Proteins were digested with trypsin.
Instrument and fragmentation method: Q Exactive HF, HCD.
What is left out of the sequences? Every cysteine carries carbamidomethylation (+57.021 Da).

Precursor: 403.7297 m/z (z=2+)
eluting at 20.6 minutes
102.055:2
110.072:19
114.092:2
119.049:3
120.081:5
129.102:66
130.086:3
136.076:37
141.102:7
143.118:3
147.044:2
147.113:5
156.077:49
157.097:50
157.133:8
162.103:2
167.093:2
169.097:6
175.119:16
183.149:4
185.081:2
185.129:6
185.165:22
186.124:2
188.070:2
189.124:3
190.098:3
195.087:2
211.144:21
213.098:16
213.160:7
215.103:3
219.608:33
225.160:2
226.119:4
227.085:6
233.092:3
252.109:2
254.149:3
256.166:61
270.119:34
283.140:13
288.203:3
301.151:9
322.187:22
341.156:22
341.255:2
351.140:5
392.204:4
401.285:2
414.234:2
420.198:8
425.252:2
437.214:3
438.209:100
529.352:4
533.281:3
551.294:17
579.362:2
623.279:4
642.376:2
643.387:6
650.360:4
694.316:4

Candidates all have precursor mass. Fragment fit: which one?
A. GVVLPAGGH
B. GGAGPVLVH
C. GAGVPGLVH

Result: A, GVVLPAGGH. Count of matched b and y ions: 10 for A, 1 for B and 2 for C.

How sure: 99%
Peak annotations: {"immonium H": 110.072, "a2+": 129.102, "internal-PA-CO": 141.102, "y1+": 156.077, "b2+": 157.097, "internal-PA": 169.097, "internal-LP-CO": 183.149, "internal-VL-CO": 185.165, "y2-H2O+": 195.087, "internal-LP": 211.144, "y2+": 213.098, "internal-VL": 213.160, "y5++": 219.608, "internal-PAG": 226.119, "y3-H2O+": 252.109, "b3+": 256.166, "y3+": 270.119, "internal-PAGG": 283.140, "y4+": 341.156, "y5+": 438.209, "y6+": 551.294, "y7+": 650.360}